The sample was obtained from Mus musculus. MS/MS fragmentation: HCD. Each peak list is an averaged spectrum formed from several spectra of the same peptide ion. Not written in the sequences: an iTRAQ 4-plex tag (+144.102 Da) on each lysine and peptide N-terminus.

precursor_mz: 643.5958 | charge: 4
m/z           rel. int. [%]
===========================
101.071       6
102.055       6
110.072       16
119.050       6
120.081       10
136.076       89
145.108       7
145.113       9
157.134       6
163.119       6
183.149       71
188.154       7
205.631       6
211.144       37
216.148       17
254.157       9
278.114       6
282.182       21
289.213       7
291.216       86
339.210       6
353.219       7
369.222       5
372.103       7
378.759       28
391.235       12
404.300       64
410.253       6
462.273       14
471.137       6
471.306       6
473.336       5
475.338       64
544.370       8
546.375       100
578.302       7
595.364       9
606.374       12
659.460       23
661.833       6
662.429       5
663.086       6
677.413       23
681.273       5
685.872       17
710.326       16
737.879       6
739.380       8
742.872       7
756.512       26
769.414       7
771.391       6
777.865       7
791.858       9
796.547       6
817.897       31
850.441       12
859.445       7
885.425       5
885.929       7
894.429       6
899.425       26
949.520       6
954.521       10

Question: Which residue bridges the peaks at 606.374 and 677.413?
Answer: Measured gap 71.039 versus residue mass 71.037: a match to alanine (A).

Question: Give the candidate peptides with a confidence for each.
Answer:
1. APPPVAYNPIHS[Phospho]PSYPLAAIK | high

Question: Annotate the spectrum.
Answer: 291.216 (y1), 404.300 (y2), 475.338 (y3), 546.375 (y4), 659.460 (y5), 756.512 (y6), 378.759 (y6²⁺), 216.148 (b1), 410.253 (b3), 606.374 (b5), 677.413 (b6), 954.521 (b8), 685.872 (b12-H3PO4²⁺), 817.897 (b14-H2O²⁺), 859.445 (b15-H3PO4²⁺), 899.425 (b15-H2O²⁺), 188.154 (a1), 183.149 (internal PI-CO), 211.144 (internal PI), 278.114 (internal YN), 282.182 (internal PLA), 353.219 (internal PLAA), 391.235 (internal PPPV), 462.273 (internal PPPVA), 110.072 (imm. H), 136.076 (imm. Y), 145.108 (intact tag)

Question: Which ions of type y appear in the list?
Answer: y1, y2, y3, y4, y5 and y6.

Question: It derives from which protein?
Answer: Synaptopodin-2 (Synpo2, Q91YE8), residues 912 to 932.

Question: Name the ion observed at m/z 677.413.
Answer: The signal at m/z 677.413 is annotated b6: the first 6 residues (APPPVA), charge 1+.

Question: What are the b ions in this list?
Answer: b1, b3, b5, b6 and b8.